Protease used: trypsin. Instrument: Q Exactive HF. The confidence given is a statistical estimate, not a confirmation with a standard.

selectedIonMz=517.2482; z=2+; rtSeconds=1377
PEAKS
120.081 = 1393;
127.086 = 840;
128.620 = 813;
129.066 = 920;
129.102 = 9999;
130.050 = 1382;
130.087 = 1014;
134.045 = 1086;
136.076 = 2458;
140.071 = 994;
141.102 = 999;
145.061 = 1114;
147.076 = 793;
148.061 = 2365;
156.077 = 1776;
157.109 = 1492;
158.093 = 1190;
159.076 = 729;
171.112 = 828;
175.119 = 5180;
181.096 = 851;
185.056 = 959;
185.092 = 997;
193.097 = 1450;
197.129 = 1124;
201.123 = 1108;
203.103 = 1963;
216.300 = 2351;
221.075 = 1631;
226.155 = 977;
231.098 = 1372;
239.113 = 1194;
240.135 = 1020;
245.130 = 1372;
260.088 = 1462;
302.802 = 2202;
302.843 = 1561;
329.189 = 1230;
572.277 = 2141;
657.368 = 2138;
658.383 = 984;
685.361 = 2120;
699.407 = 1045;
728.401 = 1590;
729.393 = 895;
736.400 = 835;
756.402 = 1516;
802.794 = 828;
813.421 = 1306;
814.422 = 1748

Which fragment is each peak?
b5 572.277; a6 657.368; b6 685.361; y2 221.075; a7 728.401; b7 756.402; y3-H2O 260.088; b8 813.421; b3 329.189; y1 134.045

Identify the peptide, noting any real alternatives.
- TARENLAGSD	99%

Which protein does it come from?
Uncharacterized protein (ALT_2405, A0AAN4PE96, Aspergillus lentulus), residues 70 to 79; number of other genes with the same peptide: 1.

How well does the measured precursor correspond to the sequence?
The theoretical value, m/z 517.2491, yields a relative error of -1.7 ppm.

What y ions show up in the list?
y1 and y2.

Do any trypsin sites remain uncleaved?
1 skipped, after R3.